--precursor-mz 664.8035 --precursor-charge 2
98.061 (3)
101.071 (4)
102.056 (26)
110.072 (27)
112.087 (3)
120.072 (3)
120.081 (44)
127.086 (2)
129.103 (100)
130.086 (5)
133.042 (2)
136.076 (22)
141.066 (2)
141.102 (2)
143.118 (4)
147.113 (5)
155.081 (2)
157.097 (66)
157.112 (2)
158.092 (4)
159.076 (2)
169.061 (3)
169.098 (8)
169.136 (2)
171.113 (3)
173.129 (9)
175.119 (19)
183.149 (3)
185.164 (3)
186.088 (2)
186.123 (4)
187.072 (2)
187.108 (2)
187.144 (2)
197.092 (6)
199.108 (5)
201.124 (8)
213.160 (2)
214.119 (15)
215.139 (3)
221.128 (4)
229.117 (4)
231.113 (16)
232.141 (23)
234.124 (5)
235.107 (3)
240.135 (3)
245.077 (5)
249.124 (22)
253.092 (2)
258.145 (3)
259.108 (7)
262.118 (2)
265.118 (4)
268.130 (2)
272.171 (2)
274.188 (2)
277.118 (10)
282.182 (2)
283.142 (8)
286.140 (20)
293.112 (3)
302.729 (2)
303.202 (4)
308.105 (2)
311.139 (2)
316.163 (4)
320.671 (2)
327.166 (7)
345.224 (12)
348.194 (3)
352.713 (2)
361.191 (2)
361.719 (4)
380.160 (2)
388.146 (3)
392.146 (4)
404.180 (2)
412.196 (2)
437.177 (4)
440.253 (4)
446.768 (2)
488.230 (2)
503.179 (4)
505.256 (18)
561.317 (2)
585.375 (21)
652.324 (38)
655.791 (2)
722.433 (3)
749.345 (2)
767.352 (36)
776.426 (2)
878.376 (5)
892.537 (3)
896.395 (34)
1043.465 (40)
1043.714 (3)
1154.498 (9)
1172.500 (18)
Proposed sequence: GVEFEDFC[Carbamidomethyl]LGR
Match confidence: high
Other candidates: none found
PTMs: carbamidomethylation on C8 | Molecular formula: C58H85N15O19S | Theoretical neutral mass: 1327.5867 Da | Explained intensity: 65% | Bonds covered: 9 of 10 | Observed mass: 1327.592 Da | Residues whose order the peaks leave open: G1-V2
Fragment matches: {"102.056": "Imm-E", "112.087": "Imm-R-NH3", "120.081": "Imm-F", "129.103": "a2", "133.042": "Imm-C(cam)", "143.118": "internal-LG-CO", "157.097": "b2", "158.092": "y1-NH3", "171.113": "internal-LG", "175.119": "y1", "201.124": "internal-VE-CO", "229.117": "internal-VE", "232.141": "y2", "245.077": "internal-ED", "249.124": "internal-EF-CO", "258.145": "a3", "259.108": "internal-EF-H2O", "268.130": "b3-H2O", "277.118": "internal-EF", "286.140": "b3", "308.105": "internal-FC[Carbamidomethyl]", "345.224": "y3", "392.146": "internal-FED", "488.230": "y4-NH3", "505.256": "y4", "652.324": "y5", "655.791": "precursor-H2O^2", "749.345": "y6-H2O", "767.352": "y6", "878.376": "y7-H2O", "896.395": "y7", "1043.465": "y8", "1172.500": "y9"}
Likely interfering peptide: VNFYEGEPSHDIM[Oxidation]IDGIHPTIVR (4+, m/z 664.58): b2 214.119, y2 274.188, b3 361.191, y5 585.375, y6 722.433, y8 892.537

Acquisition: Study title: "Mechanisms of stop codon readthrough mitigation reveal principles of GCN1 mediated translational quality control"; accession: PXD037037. Species listed for the study: Caenorhabditis elegans and Homo sapiens. The protease here was trypsin. MS instrument: Q Exactive HF | fragmentation: HCD.